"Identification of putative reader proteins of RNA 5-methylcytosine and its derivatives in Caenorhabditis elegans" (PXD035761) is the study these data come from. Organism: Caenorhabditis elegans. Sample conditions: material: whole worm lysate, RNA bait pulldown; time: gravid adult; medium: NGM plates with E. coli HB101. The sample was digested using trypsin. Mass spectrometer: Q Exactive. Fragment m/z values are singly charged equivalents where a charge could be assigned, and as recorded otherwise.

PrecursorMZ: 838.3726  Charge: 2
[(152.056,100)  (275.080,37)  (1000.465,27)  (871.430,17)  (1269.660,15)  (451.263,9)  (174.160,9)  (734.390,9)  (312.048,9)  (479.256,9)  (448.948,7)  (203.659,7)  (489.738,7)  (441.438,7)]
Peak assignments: 275.08 is b2; 1000.47 is y8; 871.43 is y7; 451.26 is y3
Leading candidate: NC[Carbamidomethyl]SQSVEGDFTYLR (confidence 90%)
Mods: carbamidomethylation on C2 | Elemental formula: C70H106N20O26S | Monoisotopic mass: 1674.7308 Da | Precursor mass error: -0.1 ppm | Explained intensity: 33% | Source protein: FACT complex subunit spt-16 (spt-16, Q9N5R9) | Residues: 556-569 | Species: Caenorhabditis elegans | Order not shown by the fragments: N1-C2, S3-V6, G8-T11, Y12-R14